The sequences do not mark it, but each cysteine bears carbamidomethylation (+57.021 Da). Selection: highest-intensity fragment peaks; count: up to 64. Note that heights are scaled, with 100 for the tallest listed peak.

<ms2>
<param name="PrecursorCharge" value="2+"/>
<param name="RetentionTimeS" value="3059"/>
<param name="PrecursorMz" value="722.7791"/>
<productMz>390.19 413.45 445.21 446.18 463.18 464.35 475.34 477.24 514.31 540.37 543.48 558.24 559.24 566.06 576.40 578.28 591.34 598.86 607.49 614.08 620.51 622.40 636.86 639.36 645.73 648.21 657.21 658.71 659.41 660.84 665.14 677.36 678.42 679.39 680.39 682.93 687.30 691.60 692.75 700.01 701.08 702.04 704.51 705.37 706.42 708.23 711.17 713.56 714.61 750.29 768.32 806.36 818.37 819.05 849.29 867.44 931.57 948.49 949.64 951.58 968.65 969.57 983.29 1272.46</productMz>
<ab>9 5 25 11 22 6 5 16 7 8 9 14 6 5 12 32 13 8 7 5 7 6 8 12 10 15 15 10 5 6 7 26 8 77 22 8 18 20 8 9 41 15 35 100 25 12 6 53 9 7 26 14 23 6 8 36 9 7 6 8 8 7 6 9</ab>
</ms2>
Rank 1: SSDGEYEVSCGTGP (90%)
Modified residues: only the fixed ones; Formula: C57H85N15O27S; Matched intensity: 24%; From protein: Uncharacterized protein YjcN (yjcN, O31636); Position in protein: 93-106; Species: Bacillus subtilis; Precursor neutral mass: 1443.544 Da; Order taken from the database: S1-Y6, S9-T12, G13-P14
Fragment annotation: {"578.28": "y_6", "639.36": "b_6", "659.41": "y_7-H2O", "677.36": "y_7", "678.42": "y_7 13C", "713.56": "precursor-H2O 2+", "750.29": "b_7-H2O", "768.32": "b_7", "806.36": "y_8", "849.29": "b_8-H2O", "867.44": "b_8", "951.58": "y_9-H2O", "1272.46": "b_12"}

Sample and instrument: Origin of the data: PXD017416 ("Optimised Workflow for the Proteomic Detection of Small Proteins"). The material is from Bacillus subtilis subsp. subtilis str. 168. Experimental condition: strain: 168 trp+; material: cells; extract: Lys-C digest; method: LTQ Orbitrap Elite, CID. For these spectra the fragmentation method was CID. Fragment tolerance: 0.5 m/z.